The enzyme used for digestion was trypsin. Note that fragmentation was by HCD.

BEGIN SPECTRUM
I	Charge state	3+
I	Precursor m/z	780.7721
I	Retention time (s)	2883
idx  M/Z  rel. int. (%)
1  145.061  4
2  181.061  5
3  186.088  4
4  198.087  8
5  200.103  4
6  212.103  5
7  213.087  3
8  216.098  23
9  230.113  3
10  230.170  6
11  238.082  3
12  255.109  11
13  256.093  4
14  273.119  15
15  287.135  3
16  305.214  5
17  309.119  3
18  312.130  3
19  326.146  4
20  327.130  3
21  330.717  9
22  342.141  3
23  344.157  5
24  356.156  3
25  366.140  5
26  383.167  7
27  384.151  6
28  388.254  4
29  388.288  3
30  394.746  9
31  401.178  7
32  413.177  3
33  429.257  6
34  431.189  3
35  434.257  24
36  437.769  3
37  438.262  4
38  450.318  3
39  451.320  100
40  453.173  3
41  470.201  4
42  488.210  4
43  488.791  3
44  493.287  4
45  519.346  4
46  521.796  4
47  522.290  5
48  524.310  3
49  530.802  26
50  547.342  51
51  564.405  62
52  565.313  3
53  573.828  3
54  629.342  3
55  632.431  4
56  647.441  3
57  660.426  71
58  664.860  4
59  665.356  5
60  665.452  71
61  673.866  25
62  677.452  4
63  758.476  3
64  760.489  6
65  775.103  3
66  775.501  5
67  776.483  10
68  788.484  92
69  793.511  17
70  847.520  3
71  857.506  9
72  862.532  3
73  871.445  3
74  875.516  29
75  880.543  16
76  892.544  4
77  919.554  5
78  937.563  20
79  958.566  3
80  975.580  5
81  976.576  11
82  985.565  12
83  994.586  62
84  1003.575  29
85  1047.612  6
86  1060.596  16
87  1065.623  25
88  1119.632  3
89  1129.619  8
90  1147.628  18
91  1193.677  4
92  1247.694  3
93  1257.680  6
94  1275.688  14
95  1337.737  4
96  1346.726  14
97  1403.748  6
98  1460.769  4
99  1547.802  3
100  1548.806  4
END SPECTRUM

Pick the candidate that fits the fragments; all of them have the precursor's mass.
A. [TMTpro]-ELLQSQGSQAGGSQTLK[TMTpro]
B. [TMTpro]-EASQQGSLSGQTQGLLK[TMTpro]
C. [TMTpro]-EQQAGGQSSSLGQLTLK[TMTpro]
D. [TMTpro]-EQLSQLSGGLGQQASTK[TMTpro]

Option A. b and y ions matched in the spectrum: 23 for A, 3 for B, 4 for C and 6 for D.

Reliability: 99%
Peak identities:
  451.320 y1
  788.484 b4
  660.426 b3
  665.452 y3
  564.405 y2
  994.586 y7
  547.342 b2
  1003.575 b6
  875.516 b5
  1065.623 y8
  434.257 b1
  216.098 internal QS
  937.563 y6
  1147.628 b8
  793.511 y4
  880.543 y5
  1060.596 b7
  273.119 internal SQG
  1275.688 b9
  1346.726 b10
  985.565 b6-H2O
  976.576 y7-H2O
  255.109 internal SQG-H2O
  776.483 y4-NH3
  857.506 b5-H2O
  198.087 internal QS-H2O
  1129.619 b8-H2O
  401.178 internal QSQG
  1047.612 y8-H2O
  1403.748 b11
  1257.680 b9-H2O
  760.489 a4
  305.214 tag ion
  919.554 y6-H2O
  344.157 internal QSQ
  212.103 internal QT-H2O
  975.580 a6
  775.501 y4-H2O
  632.431 a3
  326.146 internal QSQ-H2O
  145.061 internal GS
  388.254 y4-H2O^2
  1193.677 y9
  186.088 internal QG
  1460.769 b12
  200.103 internal QA
  519.346 a2
  1337.737 y11
  1548.806 b13 13C
  524.310 y8-H2O^2
  647.441 y3-H2O
  862.532 y5-H2O
  1547.802 b13
  230.113 internal QT
  775.103 p-NH3^3
  287.135 internal SQA
  488.791 y7-H2O^2
  847.520 a5
  1119.632 a8
  1247.694 a9